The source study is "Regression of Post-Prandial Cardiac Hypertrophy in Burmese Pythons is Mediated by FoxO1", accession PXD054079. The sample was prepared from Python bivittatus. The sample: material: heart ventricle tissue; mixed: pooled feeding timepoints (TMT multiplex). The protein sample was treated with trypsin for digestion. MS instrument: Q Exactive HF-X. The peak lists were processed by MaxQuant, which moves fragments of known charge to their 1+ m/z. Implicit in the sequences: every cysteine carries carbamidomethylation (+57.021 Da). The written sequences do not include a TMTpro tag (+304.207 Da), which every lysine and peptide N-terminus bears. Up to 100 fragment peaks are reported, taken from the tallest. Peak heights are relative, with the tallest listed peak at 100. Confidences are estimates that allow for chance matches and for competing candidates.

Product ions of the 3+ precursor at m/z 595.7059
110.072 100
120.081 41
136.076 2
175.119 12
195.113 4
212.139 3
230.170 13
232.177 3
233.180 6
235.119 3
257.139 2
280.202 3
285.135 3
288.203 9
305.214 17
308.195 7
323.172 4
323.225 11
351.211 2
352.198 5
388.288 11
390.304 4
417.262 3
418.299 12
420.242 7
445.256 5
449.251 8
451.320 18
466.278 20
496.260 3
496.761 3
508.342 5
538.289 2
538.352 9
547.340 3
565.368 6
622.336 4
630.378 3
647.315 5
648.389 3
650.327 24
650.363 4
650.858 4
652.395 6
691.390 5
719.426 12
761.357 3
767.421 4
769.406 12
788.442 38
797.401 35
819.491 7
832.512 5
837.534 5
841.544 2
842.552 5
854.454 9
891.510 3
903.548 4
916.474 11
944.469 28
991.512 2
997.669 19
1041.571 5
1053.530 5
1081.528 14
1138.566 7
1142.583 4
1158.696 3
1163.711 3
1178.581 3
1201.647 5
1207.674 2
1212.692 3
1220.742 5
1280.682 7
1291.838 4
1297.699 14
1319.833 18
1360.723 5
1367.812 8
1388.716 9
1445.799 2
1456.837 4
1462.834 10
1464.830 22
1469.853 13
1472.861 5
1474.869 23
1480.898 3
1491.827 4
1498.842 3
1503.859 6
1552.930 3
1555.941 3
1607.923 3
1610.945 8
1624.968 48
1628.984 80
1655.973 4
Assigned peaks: 175.119 y1 +R | 466.278 y4 +PPP | 691.390 y6 +PQ | 788.442 y7 +P | 1220.742 y8 +K | 1367.812 y9 +F | 418.299 b1 +L | 565.368 b2 +F | 997.669 b3 +K | 1319.833 b6 +PPQ | 352.198 y3-NH3 | 449.251 y4-NH3 | 390.304 a1 | 1291.838 a6 | 323.172 internal PPQ | 120.081 Imm-F | 305.214 tag ion
Candidate: LFKPPQPPPR
Estimated probability: 0.99
Mods: only the fixed ones
Molecular formula: C73[13C]14H139N17[15N]4O18
Theoretical neutral mass: 1784.0958 Da
Error: +0.0 ppm
Share of listed intensity explained: 23%
Cleavages seen: 6 of 9
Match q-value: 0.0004
Protein match: Eukaryotic translation initiation factor 3 subunit H (EIF3H, A0A9F2KU18)
Position in protein: 299-308
Protein's organism: Python bivittatus
Measured neutral mass: 1784.096 Da